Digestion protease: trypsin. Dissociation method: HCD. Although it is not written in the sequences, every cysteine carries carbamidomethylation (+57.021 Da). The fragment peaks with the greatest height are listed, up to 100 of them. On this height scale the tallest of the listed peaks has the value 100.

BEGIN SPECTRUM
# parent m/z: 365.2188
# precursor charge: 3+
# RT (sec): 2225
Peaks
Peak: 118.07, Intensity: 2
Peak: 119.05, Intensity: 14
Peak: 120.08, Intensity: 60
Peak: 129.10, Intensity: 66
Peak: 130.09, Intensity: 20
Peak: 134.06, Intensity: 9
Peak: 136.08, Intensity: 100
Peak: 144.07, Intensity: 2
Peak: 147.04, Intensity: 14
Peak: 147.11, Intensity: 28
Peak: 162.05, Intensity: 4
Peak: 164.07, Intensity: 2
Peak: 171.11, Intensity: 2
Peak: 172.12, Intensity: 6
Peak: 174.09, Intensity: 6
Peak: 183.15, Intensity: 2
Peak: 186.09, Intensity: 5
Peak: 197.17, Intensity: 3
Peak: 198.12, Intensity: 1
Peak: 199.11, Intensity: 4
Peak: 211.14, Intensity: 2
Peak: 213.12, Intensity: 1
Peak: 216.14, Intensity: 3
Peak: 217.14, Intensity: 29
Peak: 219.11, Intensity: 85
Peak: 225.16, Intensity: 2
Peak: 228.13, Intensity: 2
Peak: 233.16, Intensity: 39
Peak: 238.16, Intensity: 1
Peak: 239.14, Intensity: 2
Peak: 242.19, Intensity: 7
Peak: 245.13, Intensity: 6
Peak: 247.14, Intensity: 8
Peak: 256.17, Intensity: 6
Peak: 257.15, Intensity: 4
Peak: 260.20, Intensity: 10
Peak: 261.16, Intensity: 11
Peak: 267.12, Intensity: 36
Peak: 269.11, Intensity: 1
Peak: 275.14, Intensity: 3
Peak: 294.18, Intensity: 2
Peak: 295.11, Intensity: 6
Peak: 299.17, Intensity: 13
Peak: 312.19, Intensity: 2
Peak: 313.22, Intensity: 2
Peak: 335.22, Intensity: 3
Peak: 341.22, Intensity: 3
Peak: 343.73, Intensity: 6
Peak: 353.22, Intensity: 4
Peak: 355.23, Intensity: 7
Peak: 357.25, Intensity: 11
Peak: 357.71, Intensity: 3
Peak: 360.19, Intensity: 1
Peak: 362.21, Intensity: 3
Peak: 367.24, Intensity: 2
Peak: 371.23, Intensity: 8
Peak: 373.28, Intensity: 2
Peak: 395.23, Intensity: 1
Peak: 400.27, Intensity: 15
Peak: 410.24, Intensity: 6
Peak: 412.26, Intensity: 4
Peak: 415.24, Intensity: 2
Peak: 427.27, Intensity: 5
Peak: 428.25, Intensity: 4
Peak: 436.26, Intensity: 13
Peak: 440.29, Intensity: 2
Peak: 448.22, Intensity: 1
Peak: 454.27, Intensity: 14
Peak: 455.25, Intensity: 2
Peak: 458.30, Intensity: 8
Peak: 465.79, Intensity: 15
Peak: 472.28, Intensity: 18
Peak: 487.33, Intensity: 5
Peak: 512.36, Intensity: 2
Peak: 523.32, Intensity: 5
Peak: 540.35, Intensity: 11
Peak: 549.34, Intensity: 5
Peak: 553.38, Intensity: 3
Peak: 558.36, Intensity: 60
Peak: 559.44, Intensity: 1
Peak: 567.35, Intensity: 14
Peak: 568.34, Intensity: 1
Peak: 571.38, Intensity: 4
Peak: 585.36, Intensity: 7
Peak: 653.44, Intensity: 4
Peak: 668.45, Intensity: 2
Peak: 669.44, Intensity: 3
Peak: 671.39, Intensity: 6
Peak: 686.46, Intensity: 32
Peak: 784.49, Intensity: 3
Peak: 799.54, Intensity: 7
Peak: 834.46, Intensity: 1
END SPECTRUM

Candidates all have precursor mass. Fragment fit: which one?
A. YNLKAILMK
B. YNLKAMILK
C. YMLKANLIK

Pick C, YMLKANLIK. The b and y ions that match come to 2 for A, 5 for B and 12 for C.

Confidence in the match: very high
Annotation: y1-H2O at 129.10; y1-NH3 at 130.09; immonium Y at 136.08; y1 at 147.11; y2-H2O at 242.19; y2 at 260.20; a2 at 267.12; b2 at 295.11; int ANL at 299.17; int LKA at 313.22; y6-NH3^2 at 335.22; int NLI at 341.22; y6^2 at 343.73; y3 at 373.28; y7^2 at 400.27; int ANLI at 412.26; int LKAN at 427.27; y8^2 at 465.79; y4 at 487.33; y5 at 558.36; y6 at 686.46; y7 at 799.54; b7 at 834.46